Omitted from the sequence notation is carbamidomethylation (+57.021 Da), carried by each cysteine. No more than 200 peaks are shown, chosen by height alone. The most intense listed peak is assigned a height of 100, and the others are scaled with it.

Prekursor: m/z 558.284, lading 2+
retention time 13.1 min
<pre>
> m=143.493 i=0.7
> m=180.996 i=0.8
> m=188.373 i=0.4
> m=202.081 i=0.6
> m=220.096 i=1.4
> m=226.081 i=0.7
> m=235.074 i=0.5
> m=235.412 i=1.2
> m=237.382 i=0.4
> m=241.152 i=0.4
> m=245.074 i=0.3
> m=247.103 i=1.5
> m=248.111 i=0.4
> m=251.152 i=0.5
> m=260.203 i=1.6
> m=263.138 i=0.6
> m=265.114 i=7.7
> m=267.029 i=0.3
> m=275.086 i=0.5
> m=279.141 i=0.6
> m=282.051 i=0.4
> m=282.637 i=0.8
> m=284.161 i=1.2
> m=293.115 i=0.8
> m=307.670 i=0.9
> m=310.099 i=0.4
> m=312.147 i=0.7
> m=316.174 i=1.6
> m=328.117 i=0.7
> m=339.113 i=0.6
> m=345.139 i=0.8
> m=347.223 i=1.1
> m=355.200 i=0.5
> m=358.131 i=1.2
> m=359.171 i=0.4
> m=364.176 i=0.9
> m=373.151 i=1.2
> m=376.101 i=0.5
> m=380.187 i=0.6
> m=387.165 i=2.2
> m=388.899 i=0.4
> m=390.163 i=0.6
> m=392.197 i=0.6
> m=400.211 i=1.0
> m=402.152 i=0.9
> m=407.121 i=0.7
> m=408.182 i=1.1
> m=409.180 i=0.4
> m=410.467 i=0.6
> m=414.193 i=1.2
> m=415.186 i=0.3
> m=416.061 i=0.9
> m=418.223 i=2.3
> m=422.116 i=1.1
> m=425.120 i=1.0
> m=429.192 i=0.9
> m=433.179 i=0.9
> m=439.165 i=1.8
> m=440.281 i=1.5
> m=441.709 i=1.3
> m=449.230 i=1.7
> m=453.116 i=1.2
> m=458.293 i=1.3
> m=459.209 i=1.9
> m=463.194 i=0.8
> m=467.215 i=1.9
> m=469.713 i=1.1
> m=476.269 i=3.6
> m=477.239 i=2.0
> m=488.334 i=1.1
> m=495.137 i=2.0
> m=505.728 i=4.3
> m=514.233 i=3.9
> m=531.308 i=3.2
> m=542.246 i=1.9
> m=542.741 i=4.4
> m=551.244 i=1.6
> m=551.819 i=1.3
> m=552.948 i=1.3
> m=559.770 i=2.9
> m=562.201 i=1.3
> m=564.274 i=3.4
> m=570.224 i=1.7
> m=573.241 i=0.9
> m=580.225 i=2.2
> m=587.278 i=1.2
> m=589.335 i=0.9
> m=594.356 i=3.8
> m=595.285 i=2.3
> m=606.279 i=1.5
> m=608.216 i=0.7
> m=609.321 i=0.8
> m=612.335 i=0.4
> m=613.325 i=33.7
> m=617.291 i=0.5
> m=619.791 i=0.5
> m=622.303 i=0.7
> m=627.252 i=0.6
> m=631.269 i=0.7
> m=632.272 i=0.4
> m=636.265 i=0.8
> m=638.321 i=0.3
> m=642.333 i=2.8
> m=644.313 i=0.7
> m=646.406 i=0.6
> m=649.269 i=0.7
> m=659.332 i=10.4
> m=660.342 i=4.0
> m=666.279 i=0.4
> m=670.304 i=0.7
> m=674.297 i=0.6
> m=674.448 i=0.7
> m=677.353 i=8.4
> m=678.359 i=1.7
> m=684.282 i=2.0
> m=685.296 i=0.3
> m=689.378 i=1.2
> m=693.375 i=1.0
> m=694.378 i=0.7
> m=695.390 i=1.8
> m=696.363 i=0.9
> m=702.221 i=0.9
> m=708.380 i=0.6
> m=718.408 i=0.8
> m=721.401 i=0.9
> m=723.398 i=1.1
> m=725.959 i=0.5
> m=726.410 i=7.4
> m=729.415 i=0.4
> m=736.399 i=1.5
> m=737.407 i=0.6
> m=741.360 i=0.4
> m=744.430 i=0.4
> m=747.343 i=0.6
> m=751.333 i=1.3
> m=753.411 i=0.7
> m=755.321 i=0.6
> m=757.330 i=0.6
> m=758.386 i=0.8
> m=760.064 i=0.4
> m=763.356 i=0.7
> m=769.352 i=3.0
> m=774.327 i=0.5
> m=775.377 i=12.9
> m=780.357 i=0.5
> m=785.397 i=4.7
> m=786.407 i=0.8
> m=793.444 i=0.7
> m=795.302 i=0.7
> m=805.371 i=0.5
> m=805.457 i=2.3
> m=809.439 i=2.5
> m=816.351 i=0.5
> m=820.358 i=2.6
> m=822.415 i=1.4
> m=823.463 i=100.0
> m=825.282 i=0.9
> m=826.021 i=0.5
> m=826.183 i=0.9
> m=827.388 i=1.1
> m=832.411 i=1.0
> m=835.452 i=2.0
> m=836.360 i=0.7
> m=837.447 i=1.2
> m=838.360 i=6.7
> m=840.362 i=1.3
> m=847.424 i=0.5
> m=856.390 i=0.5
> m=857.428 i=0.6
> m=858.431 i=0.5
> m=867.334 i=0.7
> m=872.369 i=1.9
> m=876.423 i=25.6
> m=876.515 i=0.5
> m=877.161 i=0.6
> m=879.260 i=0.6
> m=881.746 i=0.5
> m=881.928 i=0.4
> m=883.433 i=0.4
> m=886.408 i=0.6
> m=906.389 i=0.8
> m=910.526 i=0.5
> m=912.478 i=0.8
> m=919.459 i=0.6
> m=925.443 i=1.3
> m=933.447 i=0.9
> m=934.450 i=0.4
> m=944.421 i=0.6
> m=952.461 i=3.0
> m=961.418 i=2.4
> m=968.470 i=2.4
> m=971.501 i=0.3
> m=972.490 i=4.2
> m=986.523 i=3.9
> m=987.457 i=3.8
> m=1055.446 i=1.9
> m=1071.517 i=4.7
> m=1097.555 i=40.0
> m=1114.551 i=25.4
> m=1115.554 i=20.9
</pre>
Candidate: EYPIHESIK
Confidence: 99%
Modifications: none; Molecular formula: C51H78N12O16; Calculated mass: 1114.5659 Da; Bond coverage: 6 of 8; Protein: Uncharacterized protein (PDIGIT_LOCUS8724, A0A9W4UHY4); Protein positions: 250-258; Taxon: Periconia digitata
What each peak is:
m/z 265.11: a2
m/z 293.12: b2
m/z 347.22: y3
m/z 355.20: y6-NH3^2
m/z 390.16: b3
m/z 476.27: y4
m/z 477.24: internal PIHE
m/z 564.27: internal PIHES
m/z 613.33: y5
m/z 677.35: internal PIHESI
m/z 678.36: internal PIHESI iso1
m/z 726.41: y6
m/z 751.33: b6-H2O
m/z 769.35: b6
m/z 805.46: y7-H2O
m/z 823.46: y7
m/z 838.36: b7-H2O
m/z 986.52: y8

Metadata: Sample from Periconia digitata. Sample details: strain: Y3 (CNCM I-4278); material: mycelium. Protease used: trypsin. Instrument used: timsTOF Pro.